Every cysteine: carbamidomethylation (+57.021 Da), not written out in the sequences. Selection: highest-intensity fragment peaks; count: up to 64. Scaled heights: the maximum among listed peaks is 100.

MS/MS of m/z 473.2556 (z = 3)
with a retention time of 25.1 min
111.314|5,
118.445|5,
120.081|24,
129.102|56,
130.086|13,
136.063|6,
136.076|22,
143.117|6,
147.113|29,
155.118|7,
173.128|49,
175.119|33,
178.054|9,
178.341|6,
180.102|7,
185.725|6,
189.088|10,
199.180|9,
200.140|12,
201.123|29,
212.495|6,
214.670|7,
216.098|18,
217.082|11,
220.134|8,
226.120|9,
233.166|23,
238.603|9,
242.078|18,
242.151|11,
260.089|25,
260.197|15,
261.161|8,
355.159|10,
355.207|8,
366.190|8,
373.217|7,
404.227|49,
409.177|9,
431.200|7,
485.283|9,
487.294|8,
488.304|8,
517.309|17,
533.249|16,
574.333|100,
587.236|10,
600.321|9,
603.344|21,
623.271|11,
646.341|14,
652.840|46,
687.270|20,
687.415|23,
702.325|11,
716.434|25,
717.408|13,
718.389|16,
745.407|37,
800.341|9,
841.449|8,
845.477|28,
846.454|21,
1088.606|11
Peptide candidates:
- LSEDKELSQQLK | confident
Modified residues: none
Molecular formula: C60H104N16O23
Calculated mass: 1416.7460 Da
Precursor error: -0.7 ppm
Matched intensity: 32%
Cleavages seen: 9 of 11
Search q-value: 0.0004
Order not shown by the fragments: S8-Q10
Peak assignments:
* 147.11 = y1
* 260.20 = y2
* 603.34 = y5
* 716.43 = y6
* 845.48 = y7
* 487.29 = y8^2
* 1088.61 = y9
* 652.84 = y11^2
* 201.12 = b2
* 702.33 = b6
* 129.10 = y1-H2O
* 130.09 = y1-NH3
* 600.32 = y10-H2O^2
* 173.13 = a2

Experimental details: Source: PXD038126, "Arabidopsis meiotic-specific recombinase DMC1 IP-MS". Sampled organism(s): Arabidopsis thaliana. Experimental condition: treatment: anti-FLAG immunoprecipitation. Digestion: trypsin. Acquired on Orbitrap Fusion Lumos with HCD.